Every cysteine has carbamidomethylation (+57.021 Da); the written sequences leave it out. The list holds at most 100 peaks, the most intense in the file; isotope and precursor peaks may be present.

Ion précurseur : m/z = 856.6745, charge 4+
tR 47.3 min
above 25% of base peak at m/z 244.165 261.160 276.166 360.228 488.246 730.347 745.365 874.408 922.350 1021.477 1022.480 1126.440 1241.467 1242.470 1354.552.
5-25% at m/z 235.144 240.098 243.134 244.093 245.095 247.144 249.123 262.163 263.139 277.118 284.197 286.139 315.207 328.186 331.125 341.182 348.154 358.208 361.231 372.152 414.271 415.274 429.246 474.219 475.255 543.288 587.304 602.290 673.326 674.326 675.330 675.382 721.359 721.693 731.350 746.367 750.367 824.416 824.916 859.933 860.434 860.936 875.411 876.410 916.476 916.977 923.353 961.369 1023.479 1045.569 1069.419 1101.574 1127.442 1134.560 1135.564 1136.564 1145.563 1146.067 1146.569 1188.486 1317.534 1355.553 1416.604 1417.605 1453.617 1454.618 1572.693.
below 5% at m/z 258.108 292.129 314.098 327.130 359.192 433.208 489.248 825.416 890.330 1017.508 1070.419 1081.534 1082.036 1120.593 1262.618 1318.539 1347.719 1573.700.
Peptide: TKEDIYKELNLGENALSNEQLFEAMNANPK - confident
Modified residues: none
Molecular formula: C148H235N39O52S
Error: +0.7 ppm
Explained intensity: 34%
Bonds covered: 19 of 29
Protein's organism: Aliivibrio salmonicida
Order not fixed by the main ion series: T1-E3, K7-L9, N10-L11, G12-N14, S17-E19, P29-K30
Assignments:
mz,ion
244.165,y2
331.125,internal SNE
341.182,b3-H2O
348.154,internal FEA
358.208,y3
359.192,b3
372.152,internal NEQ
429.246,y4
474.219,b4
543.288,y5
587.304,b5
674.326,y6
675.330,y6 iso1
721.359,b19³⁺
721.693,b19³⁺ iso1
745.365,y7
746.367,y7 iso1
750.367,b6
824.416,b14²⁺
824.916,b14²⁺ iso1
825.416,b14²⁺ iso2
859.933,b15²⁺
860.434,b15²⁺ iso1
860.936,b15²⁺ iso2
874.408,y8
875.411,y8 iso1
876.410,y8 iso2
916.476,b16²⁺
916.977,b16²⁺ iso1
1021.477,y9
1022.480,y9 iso1
1023.479,y9 iso2
1081.534,b19²⁺
1082.036,b19²⁺ iso1
1120.593,b9
1134.560,y10
1135.564,y10 iso1
1136.564,y10 iso2
1145.563,b20²⁺
1146.067,b20²⁺ iso1
1146.569,b20²⁺ iso2
1262.618,y11
1347.719,b11

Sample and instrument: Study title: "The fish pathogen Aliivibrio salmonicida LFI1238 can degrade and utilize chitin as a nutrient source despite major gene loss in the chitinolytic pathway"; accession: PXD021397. Sample origin: Aliivibrio salmonicida LFI1238. Sample conditions: strain: LFI1238; medium: minimal medium with 1% beta-chitin as sole carbon source; time: mid-exponential phase. Digestion enzyme: trypsin. The spectra come from Q Exactive, and fragmentation was by HCD.